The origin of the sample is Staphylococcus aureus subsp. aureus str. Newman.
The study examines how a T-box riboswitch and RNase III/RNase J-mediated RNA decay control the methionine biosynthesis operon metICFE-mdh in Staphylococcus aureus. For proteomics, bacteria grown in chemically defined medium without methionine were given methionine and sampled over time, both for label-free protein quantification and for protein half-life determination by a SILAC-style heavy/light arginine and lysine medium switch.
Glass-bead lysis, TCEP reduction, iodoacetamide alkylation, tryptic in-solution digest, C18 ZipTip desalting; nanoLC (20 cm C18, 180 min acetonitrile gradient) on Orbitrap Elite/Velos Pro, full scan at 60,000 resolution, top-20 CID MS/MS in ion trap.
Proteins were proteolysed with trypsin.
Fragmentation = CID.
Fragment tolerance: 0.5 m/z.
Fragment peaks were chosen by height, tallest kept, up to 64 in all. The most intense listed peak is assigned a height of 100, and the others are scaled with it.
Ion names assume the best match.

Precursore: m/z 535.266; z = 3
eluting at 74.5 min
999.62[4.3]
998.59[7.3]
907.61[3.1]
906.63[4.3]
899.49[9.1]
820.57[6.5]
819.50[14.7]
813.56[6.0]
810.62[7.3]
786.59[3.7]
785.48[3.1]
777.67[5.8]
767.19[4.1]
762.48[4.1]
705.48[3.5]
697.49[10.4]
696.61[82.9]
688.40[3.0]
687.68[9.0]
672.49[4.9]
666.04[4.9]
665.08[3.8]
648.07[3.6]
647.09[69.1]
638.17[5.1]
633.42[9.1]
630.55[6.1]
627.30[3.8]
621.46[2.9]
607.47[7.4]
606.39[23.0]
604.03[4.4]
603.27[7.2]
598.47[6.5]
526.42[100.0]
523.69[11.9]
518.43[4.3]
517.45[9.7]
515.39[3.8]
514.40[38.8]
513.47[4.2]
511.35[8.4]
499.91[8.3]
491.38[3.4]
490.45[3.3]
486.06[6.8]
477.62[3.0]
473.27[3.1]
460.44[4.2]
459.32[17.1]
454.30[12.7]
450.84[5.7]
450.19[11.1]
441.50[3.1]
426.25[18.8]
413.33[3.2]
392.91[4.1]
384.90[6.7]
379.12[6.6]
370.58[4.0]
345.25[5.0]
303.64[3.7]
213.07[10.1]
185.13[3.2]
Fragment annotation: 185.13 -> a2; 213.07 -> b2; 345.25 -> y3; 392.91 -> b7^2; 450.19 -> b8^2; 459.32 -> y4; 460.44 -> y4 13C; 499.91 -> b9^2; 513.47 -> b5; 606.39 -> y5; 607.47 -> y5 13C; 630.55 -> b11^2; 647.09 -> y11^2; 666.04 -> b12^2; 696.61 -> y12^2; 705.48 -> y6; 899.49 -> b8; 998.59 -> b9; 999.62 -> b9 13C
Suggested sequence: [Delta:H(2)C(2)]-ADVSNRDDVFNAVR (prob. 75%)